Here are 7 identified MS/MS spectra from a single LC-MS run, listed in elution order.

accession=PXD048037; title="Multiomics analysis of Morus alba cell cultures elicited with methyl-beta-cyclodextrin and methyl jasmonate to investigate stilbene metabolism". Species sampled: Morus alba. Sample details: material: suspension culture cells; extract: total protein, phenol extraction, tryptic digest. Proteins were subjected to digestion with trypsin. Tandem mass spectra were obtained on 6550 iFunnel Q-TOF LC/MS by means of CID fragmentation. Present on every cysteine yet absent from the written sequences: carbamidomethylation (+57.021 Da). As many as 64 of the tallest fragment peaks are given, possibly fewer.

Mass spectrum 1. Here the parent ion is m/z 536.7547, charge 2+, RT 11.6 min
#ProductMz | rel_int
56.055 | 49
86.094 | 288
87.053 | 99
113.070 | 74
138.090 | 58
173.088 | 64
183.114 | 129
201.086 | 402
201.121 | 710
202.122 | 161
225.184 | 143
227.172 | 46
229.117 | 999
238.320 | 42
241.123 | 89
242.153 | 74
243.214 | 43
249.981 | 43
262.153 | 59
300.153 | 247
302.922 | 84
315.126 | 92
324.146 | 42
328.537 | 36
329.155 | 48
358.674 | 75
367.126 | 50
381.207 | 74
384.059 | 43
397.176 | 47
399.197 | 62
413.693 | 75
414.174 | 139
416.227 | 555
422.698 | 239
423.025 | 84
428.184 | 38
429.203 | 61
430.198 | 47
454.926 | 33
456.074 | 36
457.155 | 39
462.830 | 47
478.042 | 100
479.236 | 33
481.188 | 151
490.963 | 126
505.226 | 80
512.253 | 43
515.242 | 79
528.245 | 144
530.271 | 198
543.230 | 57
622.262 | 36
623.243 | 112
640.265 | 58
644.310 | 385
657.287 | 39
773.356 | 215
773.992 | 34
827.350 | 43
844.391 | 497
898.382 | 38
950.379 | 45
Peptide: DLAENNPGSR
Certainty: firm, 99%
Modifications: none
Peak labels:
m/z 229.117: b2
m/z 201.121: a2
m/z 416.227: y4
m/z 844.391: y8
m/z 201.086: int AE
m/z 644.310: y6
m/z 86.094: L/I immonium
m/z 300.153: b3
m/z 422.698: y8²⁺
m/z 773.356: y7
m/z 530.271: y5
m/z 528.245: parent-NH3²⁺
m/z 413.693: y8-H2O²⁺
m/z 399.197: y4-NH3
m/z 429.203: b4
m/z 262.153: y2
m/z 640.265: b6-NH3
m/z 512.253: y5-H2O
m/z 827.350: y8-NH3
m/z 657.287: b6
m/z 898.382: b9
m/z 479.236: y9²⁺

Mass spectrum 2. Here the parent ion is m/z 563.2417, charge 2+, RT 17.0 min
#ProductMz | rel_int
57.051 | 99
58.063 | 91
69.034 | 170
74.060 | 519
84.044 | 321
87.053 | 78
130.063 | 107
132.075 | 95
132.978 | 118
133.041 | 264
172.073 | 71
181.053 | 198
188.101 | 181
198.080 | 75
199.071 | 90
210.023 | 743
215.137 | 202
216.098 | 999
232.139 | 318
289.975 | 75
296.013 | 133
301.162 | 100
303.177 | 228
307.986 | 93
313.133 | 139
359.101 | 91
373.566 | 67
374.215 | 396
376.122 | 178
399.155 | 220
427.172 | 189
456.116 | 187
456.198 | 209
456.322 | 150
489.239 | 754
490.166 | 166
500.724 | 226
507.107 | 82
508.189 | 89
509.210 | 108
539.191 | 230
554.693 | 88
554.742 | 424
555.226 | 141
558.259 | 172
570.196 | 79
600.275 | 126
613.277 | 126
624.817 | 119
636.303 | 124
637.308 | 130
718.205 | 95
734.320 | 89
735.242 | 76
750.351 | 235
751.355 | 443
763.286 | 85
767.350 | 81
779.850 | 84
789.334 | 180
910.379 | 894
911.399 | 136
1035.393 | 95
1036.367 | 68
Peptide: TNCNFDAAGR
Certainty: firm, 99%
Modifications: only the fixed ones; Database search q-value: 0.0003
Peak labels:
m/z 216.098: b2
m/z 910.379: y8
m/z 489.239: y5
m/z 74.060: a1
m/z 374.215: y4
m/z 232.139: y2
m/z 133.041: C(cam) immonium
m/z 750.351: y7
m/z 303.177: y3
m/z 188.101: a2
m/z 376.122: b3
m/z 490.166: b4
m/z 636.303: y6
m/z 359.101: b3-NH3
m/z 199.071: b2-NH3
m/z 735.242: b6-NH3

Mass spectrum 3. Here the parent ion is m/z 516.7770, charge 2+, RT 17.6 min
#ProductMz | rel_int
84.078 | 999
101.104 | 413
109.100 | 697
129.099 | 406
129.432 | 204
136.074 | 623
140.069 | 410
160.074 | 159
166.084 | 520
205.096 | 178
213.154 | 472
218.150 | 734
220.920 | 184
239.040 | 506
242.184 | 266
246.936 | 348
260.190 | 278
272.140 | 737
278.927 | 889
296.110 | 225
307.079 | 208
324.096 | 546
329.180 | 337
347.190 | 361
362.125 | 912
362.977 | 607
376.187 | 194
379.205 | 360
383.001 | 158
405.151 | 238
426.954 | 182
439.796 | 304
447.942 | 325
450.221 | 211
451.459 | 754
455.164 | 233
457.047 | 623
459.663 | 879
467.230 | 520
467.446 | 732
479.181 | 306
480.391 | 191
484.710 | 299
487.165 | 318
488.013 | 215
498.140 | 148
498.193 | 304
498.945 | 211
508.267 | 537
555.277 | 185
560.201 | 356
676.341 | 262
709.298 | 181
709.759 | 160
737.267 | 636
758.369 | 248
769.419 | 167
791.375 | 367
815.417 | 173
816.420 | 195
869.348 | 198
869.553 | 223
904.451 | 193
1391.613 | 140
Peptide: KLDSEIEAK
Certainty: good, 90%
Modifications: none; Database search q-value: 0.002
Peak labels:
m/z 218.150: y2
m/z 508.267: parent-NH3²⁺
m/z 791.375: y7
m/z 347.190: y3
m/z 329.180: y3-H2O
m/z 242.184: b2
m/z 676.341: y6
m/z 904.451: y8
m/z 555.277: b5-H2O
m/z 815.417: b7

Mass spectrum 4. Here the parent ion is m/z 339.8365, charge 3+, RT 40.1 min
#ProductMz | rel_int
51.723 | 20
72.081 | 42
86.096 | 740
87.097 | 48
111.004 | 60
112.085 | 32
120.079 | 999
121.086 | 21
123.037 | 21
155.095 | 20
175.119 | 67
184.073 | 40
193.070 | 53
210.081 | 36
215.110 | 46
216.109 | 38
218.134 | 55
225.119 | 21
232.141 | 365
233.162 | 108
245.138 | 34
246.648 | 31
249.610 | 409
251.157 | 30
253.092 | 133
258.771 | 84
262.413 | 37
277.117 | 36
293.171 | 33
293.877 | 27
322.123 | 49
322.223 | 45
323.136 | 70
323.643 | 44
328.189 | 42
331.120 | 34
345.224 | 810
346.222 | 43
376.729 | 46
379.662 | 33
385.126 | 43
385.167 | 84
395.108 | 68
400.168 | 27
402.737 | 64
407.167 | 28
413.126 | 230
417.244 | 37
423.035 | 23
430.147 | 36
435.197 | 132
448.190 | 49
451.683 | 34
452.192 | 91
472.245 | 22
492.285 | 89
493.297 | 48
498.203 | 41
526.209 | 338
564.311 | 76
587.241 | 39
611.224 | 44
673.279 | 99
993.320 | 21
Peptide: DHCIFLGR
Certainty: firm, 99%
Modifications: only the fixed ones; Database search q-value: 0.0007
Peak labels:
m/z 120.079: F immonium
m/z 345.224: y3
m/z 86.096: L/I immonium
m/z 232.141: y2
m/z 526.209: b4
m/z 413.126: b3
m/z 253.092: b2
m/z 673.279: b5
m/z 492.285: y4
m/z 395.108: b3-H2O
m/z 175.119: y1
m/z 215.110: y2-NH3
m/z 385.126: a3
m/z 246.648: y4²⁺

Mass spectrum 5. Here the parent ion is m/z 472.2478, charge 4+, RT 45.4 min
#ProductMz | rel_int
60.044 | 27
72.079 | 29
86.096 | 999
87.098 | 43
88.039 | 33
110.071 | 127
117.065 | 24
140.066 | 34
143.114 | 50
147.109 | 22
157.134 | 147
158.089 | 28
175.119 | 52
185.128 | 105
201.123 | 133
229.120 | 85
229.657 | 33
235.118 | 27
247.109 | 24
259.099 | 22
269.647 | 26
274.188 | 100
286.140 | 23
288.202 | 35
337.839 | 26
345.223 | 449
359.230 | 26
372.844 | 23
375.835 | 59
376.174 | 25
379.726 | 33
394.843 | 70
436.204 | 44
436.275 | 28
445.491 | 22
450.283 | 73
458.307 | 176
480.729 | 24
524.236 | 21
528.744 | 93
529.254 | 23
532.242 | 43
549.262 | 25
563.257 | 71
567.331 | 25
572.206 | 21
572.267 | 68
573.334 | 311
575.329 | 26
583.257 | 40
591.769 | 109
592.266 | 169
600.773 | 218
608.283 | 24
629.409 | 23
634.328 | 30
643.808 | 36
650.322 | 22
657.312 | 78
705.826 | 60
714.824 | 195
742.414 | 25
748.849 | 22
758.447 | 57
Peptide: HPEELAHGANSGLDIAVR
Certainty: good, 90%
Modifications: none; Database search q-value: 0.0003
Peak labels:
m/z 86.096: L/I immonium
m/z 345.223: y3
m/z 573.334: y5
m/z 600.773: b12²⁺
m/z 714.824: b14²⁺
m/z 458.307: y4
m/z 592.266: b12-NH3²⁺
m/z 157.134: int LA-CO
m/z 110.071: H immonium
m/z 591.769: b12-H2O²⁺
m/z 185.128: int LA
m/z 274.188: y2
m/z 528.744: b10²⁺
m/z 657.312: b13²⁺
m/z 563.257: b11-H2O²⁺
m/z 572.267: b11²⁺
m/z 705.826: b14-H2O²⁺
m/z 175.119: y1
m/z 436.204: b8²⁺
m/z 87.098: L/I immonium M+1
m/z 88.039: D immonium
m/z 229.657: y4²⁺
m/z 72.079: V immonium
m/z 158.089: y1-NH3
m/z 235.118: b2
m/z 60.044: S immonium
m/z 247.109: b4²⁺
m/z 286.140: int GLD

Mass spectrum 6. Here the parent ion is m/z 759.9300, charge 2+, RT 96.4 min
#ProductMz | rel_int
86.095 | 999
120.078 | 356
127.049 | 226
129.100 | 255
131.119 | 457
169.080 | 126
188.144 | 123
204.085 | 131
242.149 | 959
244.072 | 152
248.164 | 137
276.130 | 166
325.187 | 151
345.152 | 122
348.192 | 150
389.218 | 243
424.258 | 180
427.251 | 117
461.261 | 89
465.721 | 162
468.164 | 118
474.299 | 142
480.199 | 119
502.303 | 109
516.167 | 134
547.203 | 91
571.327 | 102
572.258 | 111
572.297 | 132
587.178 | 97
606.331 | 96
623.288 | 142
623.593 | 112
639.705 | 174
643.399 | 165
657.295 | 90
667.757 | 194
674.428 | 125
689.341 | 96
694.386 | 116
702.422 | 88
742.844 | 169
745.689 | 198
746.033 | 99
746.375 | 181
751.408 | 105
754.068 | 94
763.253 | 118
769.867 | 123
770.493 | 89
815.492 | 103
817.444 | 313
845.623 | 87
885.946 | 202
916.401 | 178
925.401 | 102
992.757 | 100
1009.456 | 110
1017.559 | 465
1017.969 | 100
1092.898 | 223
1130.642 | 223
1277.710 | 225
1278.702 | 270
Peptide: LQFLSLLDNNITK
Certainty: firm, 99%
Modifications: none; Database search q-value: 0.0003
Peak labels:
m/z 86.095: L/I immonium
m/z 242.149: b2
m/z 1017.559: y9
m/z 817.444: y7
m/z 1278.702: y11 M+1
m/z 389.218: b3
m/z 1277.710: y11
m/z 1130.642: y10
m/z 348.192: int FLS
m/z 248.164: y2
m/z 674.428: a6
m/z 694.386: y12-H2O²⁺
m/z 502.303: b4
m/z 751.408: parent-NH3²⁺
m/z 571.327: b5-H2O
m/z 702.422: b6

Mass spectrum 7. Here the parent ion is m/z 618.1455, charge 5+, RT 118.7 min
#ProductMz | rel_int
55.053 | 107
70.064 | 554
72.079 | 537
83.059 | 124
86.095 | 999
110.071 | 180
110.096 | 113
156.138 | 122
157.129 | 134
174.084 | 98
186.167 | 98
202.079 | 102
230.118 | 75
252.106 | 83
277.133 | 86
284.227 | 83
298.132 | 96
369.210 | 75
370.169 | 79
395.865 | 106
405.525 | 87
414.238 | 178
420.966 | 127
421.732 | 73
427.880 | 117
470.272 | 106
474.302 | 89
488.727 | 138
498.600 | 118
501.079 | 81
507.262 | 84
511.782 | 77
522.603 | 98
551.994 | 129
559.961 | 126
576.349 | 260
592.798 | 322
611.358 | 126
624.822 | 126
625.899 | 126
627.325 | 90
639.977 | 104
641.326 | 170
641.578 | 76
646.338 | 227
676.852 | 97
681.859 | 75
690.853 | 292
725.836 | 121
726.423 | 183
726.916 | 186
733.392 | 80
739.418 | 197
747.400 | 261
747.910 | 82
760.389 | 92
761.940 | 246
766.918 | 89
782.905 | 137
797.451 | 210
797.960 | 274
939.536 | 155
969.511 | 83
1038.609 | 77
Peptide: GGHAALPQHSIDPVLAASNVIVSLQHLVSR
Certainty: good, 90%
Modifications: none; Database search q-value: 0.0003
Peak labels:
m/z 86.095: L/I immonium
m/z 70.064: P immonium
m/z 72.079: V immonium
m/z 592.798: b12²⁺
m/z 690.853: b14²⁺
m/z 797.960: y15²⁺ M+1
m/z 747.400: b15²⁺
m/z 576.349: y10²⁺
m/z 761.940: y14²⁺
m/z 797.451: y15²⁺
m/z 739.418: y6
m/z 726.423: y13²⁺
m/z 110.071: H immonium
m/z 641.326: b13²⁺
m/z 939.536: y8
m/z 782.905: b16²⁺
m/z 611.358: y5
m/z 498.600: b15³⁺
m/z 427.880: b13³⁺
m/z 470.272: y8²⁺
m/z 474.302: y4
m/z 507.262: b6
m/z 252.106: b3
m/z 1038.609: y9
m/z 681.859: b14-H2O²⁺